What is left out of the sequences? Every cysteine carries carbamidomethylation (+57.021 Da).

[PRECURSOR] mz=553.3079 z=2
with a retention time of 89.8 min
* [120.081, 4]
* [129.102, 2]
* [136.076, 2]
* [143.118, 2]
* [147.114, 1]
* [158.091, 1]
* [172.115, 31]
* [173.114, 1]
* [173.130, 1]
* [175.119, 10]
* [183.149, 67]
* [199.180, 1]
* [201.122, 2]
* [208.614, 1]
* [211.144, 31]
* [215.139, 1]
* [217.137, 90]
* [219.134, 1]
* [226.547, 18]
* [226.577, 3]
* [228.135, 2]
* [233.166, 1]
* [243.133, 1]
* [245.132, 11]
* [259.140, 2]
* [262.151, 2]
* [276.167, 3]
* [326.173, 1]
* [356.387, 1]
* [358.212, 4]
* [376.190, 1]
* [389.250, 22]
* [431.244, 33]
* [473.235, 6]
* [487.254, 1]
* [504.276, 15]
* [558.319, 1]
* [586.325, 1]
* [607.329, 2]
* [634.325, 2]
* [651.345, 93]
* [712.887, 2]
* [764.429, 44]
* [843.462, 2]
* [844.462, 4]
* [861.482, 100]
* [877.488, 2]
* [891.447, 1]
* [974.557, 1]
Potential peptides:
1. MIPLFDLTR: 99%
Chemical formula: C51H84N12O13S
Monoisotopic mass: 1104.6002 Da
Precursor error: +1.0 ppm
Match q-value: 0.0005
Protein's organism: Fervidobacterium pennivorans
Order not fixed by the main ion series: none
Peaks accounted for:
y1 175.119
y2 276.167
y3 389.250
y4 504.276
y5 651.345
y5++ 326.173
y6 764.429
y7 861.482
y7++ 431.244
y8 974.557
b2 245.132
y1-NH3 158.091
y2-NH3 259.140
y4-NH3 487.254
y5-NH3 634.325
y7-NH3 844.462
a2 217.137
internal-IP-CO 183.149
internal-IP 211.144
internal-LT 215.139
internal-PLF 358.212
internal-PLFD 473.235
internal-PLFDL 586.325
imm(F) 120.081

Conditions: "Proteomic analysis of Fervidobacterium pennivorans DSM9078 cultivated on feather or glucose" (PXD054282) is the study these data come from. The sample was prepared from Fervidobacterium pennivorans DSM 9078. Recorded for this sample: strain: DSM 9078; genome: CP003260. Proteolytic enzyme: trypsin. The mass spectrometer was Orbitrap Exploris 480.